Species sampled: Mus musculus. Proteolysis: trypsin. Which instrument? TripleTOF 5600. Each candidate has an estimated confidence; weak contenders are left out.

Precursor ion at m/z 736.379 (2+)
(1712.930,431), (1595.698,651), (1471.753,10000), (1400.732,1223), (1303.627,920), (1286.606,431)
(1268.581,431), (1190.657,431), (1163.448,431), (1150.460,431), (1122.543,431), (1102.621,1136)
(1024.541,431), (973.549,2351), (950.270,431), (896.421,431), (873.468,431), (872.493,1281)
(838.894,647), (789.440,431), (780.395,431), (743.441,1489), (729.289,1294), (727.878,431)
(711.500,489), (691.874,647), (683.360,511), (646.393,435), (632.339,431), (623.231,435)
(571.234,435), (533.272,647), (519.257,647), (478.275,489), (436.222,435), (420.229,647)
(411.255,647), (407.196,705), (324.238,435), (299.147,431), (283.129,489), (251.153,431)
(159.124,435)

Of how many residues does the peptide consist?
13 residues in total.

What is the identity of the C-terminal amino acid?
Lysine, symbol K.

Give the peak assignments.
420.229 y(3) +SWK, 646.393 y(5) +LL, 743.441 y(6) +P, 872.493 y(7) +E, 973.549 y(8) +T, 1303.627 y(11) +NSE, 1400.732 y(12) +P, 478.275 y(8)-H2O++, 1286.606 y(11)-NH3, 1122.543 b(11)-NH3, 727.878 precursor-NH3++, 1471.753 precursor

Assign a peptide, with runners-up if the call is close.
#1 APNSETEPLLSWK | 99%